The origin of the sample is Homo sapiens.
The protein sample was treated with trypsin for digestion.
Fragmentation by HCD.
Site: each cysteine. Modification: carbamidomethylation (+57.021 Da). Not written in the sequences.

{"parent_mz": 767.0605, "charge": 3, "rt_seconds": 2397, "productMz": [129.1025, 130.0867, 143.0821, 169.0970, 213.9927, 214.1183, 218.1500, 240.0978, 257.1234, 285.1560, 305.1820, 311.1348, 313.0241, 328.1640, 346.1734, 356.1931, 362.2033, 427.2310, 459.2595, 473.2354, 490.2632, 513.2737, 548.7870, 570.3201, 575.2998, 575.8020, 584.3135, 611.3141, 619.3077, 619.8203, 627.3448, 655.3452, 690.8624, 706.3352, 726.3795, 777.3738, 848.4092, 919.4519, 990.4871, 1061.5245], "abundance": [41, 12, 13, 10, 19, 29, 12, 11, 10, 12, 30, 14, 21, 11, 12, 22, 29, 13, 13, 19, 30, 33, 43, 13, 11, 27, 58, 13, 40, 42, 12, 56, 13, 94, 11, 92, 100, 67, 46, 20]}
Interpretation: DKLAQQQAAAAAAAAAAASQ(deam)QGSAK (confidence 95%)
Modified residues: deamidation on Q20; Backbone bonds with an ion: 14 of 24; Neutral mass: 2298.160 Da
Ion assignments:
y1-H2O 129.1025
y1-NH3 130.0867
int. AA 143.0821
int. AAA 214.1183
y2 218.1500
int. QQ 257.1234
int. AAAA 285.1560
y3 305.1820
int. AQQ 328.1640
y4 362.2033
y5-NH3 473.2354
y5 490.2632
b10^2 513.2737
b11^2 548.7870
b12-H2O^2 575.2998
b12-NH3^2 575.8020
b12^2 584.3135
b13-NH3^2 611.3141
y6 619.3077
b13^2 619.8203
b14^2 655.3452
b15^2 690.8624
y7 706.3352
b16^2 726.3795
y8 777.3738
y9 848.4092
y10 919.4519
y11 990.4871
y12 1061.5245